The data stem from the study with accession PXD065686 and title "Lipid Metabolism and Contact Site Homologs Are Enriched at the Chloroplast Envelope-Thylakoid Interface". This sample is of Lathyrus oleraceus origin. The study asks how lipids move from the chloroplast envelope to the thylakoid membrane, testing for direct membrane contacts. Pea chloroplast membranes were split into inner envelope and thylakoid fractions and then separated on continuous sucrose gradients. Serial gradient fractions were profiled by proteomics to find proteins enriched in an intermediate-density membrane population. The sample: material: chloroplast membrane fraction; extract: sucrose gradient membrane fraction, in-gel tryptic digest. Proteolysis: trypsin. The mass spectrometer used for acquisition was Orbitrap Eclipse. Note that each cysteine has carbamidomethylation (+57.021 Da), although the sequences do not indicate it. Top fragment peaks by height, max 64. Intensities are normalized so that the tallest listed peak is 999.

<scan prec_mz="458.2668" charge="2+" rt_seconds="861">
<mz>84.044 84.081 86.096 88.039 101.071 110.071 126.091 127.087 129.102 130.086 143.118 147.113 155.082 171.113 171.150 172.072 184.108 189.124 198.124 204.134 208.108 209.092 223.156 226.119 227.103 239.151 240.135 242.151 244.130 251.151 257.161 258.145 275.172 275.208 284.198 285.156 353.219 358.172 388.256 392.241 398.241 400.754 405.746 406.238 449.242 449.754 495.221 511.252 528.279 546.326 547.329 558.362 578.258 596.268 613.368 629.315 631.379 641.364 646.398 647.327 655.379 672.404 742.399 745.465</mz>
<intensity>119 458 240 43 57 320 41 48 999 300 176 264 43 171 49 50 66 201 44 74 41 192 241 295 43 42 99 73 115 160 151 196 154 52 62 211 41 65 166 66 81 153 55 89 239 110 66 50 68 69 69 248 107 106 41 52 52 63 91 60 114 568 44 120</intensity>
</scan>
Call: DKNGLLQK
How sure: high, 99%
Lower-ranked matches: none
Theoretical neutral mass: 914.5185 Da
Mass error: +0.6 ppm
Intensity explained: 61%
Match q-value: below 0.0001
Stretches of unproven order: G4-L5
Ion assignments: y1-H2O (129.102); y6 (672.404); Imm-K-NH3 (84.081); y1-NH3 (130.086); b2-H2O (226.119); y1 (147.113); y5 (558.362); Imm-L/I (86.096); internal NGL (285.156); y2-NH3 (258.145); y3 (388.256); y2 (275.172); y7 2+ (400.754); y2-H2O (257.161); Imm-Q-NH3 (84.044); b2 (244.130); y6-NH3 (655.379); p-NH3 2+ (449.754); internal NGLL (398.241); b5 (528.279); y7-NH3 2+ (392.241); b3 (358.172); b6 (641.364); internal GLL (284.198); Imm-Q (101.071); b5-NH3 (511.252); b2-NH3 (227.103); a1 (88.039); a6 (613.368)